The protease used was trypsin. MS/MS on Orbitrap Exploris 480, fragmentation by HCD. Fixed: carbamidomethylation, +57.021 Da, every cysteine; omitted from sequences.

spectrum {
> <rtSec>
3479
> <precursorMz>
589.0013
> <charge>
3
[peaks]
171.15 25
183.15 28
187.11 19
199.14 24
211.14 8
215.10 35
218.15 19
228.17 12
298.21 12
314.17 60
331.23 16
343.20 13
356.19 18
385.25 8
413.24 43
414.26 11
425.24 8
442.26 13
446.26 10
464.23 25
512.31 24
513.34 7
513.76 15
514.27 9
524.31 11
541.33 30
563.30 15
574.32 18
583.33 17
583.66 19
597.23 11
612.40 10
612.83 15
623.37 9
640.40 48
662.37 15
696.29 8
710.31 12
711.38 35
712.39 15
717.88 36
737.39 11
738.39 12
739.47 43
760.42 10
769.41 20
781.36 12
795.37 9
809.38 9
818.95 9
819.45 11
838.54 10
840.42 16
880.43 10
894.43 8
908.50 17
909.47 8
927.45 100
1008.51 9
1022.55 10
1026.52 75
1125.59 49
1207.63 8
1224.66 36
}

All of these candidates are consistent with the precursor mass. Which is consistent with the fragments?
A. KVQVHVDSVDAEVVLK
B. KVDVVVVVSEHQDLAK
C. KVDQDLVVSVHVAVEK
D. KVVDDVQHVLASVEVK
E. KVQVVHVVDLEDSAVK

Best fit: B
For the b and y ions, the match counts are 3 for A, 26 for B, 5 for C, 6 for D and 4 for E.

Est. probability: 0.99
Marked peaks:
- 927.45: y8
- 1026.52: y9
- 314.17: internal-VDV
- 1125.59: y10
- 640.40: b6
- 739.47: b7
- 413.24: internal-VDVV
- 717.88: b13^2
- 1224.66: y11
- 215.10: internal-VD
- 711.38: y6
- 541.33: b5
- 171.15: internal-VV-CO
- 464.23: y8^2
- 199.14: internal-VV
- 769.41: y14^2
- 218.15: y2
- 187.11: internal-VS
- 574.32: y5
- 356.19: y6^2
- 583.33: prec-NH3^3
- 331.23: y3
- 840.42: y7
- 662.37: y12^2
- 612.83: y11^2
- 563.30: y10^2
- 513.76: y9^2
- 343.20: b3
- 442.26: b4
- 298.21: internal-VVV
- 228.17: b2
- 524.31: b5-NH3
- 819.45: y15^2 isotope
- 838.54: b8
- 446.26: y4
- 818.95: y15^2
- 1008.51: y9-H2O
- 623.37: b6-NH3
- 425.24: b4-NH3
- 1207.63: y11-NH3
- 385.25: internal-VVVS
- 211.14: b2-NH3
- 513.34: a5